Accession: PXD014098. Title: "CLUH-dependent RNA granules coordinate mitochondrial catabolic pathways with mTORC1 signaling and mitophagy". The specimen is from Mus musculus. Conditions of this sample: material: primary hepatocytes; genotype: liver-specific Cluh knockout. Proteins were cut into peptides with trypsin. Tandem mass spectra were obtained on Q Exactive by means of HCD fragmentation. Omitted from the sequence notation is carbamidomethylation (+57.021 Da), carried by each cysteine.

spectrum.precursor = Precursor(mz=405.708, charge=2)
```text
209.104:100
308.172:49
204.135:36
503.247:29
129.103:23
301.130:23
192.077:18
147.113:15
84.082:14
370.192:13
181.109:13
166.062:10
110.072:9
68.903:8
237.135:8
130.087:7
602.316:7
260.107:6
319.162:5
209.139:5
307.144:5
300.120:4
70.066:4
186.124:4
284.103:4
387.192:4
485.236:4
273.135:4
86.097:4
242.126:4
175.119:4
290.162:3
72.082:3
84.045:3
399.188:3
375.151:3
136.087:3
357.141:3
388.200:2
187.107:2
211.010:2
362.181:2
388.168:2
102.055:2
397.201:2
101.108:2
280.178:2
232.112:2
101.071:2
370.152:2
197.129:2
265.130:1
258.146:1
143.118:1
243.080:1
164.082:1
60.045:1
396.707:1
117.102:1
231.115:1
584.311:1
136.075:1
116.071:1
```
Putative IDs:
* AHVPSDGK - confident
Modified residues: none | Elemental formula: C34H55N11O12 | Calculated monoisotopic mass: 809.4032 Da | Backbone bonds with an ion: 6 of 7 | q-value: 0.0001 | Protein match: ATP-binding cassette sub-family C member 4 (Abcc4, E9Q236) | Protein's organism: Mus musculus | Order not shown by the fragments: P4-S5
Fragment matches:
60.045 imm. S
70.066 imm. P
72.082 imm. V
84.082 imm. K-NH3
101.108 imm. K
110.072 imm. H
129.103 y1-H2O
130.087 y1-NH3
147.113 y1
181.109 a2
186.124 y2-H2O
187.107 y2-NH3
197.129 int VP
204.135 y2
209.104 b2
209.139 int HV-CO
237.135 int HV
280.178 a3
290.162 b3-H2O
300.120 int PSD
308.172 b3
319.162 y3
357.141 int PSDG
370.192 y7(2+)
396.707 precursor-H2O(2+)
397.201 precursor-NH3(2+)
399.188 int VPSD
485.236 y5-H2O
503.247 y5
584.311 y6-H2O
602.316 y6